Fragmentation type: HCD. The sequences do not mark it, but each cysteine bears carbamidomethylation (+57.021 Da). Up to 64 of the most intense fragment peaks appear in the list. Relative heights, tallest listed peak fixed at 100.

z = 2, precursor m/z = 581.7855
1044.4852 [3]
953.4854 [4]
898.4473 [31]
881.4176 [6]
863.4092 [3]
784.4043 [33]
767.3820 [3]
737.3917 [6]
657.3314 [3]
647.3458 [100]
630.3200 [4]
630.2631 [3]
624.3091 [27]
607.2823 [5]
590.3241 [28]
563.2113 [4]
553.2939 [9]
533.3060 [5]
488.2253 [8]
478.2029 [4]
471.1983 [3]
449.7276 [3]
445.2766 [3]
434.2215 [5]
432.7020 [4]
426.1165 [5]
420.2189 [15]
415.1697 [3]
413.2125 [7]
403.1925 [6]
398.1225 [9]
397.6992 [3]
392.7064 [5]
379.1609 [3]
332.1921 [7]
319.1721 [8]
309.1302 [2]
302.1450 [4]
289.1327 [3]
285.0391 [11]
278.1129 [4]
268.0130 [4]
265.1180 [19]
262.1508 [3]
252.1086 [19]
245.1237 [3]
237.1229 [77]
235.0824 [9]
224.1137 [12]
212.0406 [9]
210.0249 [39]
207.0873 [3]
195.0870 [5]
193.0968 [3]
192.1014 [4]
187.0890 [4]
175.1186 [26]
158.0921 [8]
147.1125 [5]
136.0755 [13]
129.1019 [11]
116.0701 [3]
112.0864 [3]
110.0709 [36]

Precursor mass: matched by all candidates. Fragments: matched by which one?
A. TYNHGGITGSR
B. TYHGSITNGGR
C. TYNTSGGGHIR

Answer: A

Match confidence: high, 99%
Fragment annotation: 110.0709 = immonium H, 112.0864 = immonium R-NH3, 136.0755 = immonium Y, 158.0921 = y1-NH3, 175.1186 = y1, 195.0870 = int HG, 224.1137 = int NH-CO, 237.1229 = a2, 245.1237 = y2-NH3, 252.1086 = int NH, 262.1508 = y2, 265.1180 = b2, 278.1129 = int YN, 302.1450 = y3-NH3, 309.1302 = int NHG, 319.1721 = y3, 379.1609 = b3, 392.7064 = y8^2, 403.1925 = y4-NH3, 415.1697 = int YNH, 420.2189 = y4, 449.7276 = y9^2, 533.3060 = y5, 590.3241 = y6, 630.2631 = b6, 630.3200 = y7-NH3, 647.3458 = y7, 767.3820 = y8-NH3, 784.4043 = y8, 881.4176 = y9-NH3, 898.4473 = y9, 1044.4852 = y10-NH3